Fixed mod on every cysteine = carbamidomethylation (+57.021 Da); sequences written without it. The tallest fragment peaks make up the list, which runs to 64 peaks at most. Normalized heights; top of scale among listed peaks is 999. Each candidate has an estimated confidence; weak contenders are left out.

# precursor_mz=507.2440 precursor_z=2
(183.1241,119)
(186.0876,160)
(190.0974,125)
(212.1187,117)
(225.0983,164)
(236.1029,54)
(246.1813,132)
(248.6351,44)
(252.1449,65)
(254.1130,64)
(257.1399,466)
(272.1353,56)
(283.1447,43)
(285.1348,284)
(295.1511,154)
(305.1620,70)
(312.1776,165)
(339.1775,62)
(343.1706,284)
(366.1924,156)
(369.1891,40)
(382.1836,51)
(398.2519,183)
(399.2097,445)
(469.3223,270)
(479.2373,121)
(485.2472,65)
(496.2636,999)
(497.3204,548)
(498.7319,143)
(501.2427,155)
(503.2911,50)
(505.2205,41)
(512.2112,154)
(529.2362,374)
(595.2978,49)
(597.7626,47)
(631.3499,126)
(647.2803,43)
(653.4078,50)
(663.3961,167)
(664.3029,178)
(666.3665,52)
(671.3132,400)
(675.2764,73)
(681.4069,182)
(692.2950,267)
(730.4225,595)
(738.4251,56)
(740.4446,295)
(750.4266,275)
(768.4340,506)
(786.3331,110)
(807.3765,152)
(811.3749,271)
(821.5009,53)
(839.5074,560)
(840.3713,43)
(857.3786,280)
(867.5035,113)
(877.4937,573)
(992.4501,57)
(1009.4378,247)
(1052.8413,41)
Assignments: y2-17 = 305.1620, b3 = 343.1706, b4-18 = 382.1836, y3 = 485.2472, precursor-17^2 = 498.7319, a5 = 501.2427, b5-17 = 512.2112, b5 = 529.2362, a6 = 664.3029, y5 = 671.3132, b6-17 = 675.2764, b6 = 692.2950, y6 = 786.3331, y7 = 857.3786
Top candidate: RADGEYFR
How sure: confident, 99%
Elemental formula: C44H64N14O14
Calculated mass: 1012.4726 Da
Precursor error: +0.8 ppm
Intensity explained: 21%
Bonds covered: 5 of 7
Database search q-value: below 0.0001
Protein: DM10 domain-containing protein (LMXM_27_0870, E9AYY9)
Protein positions: 479-486

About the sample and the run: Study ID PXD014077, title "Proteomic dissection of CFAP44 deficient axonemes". Derived from Leishmania mexicana MHOM/GT/2001/U1103. Experimental condition: strain: MHOM/GT/2001/U1103 Cas9 T7; material: flagellar skeletons (axonemes) of promastigotes; genotype: parental (Cas9 T7); extract: detergent- and salt-insoluble flagellar skeleton fraction. Protease used: trypsin. MS/MS on Q Exactive, fragmentation by HCD.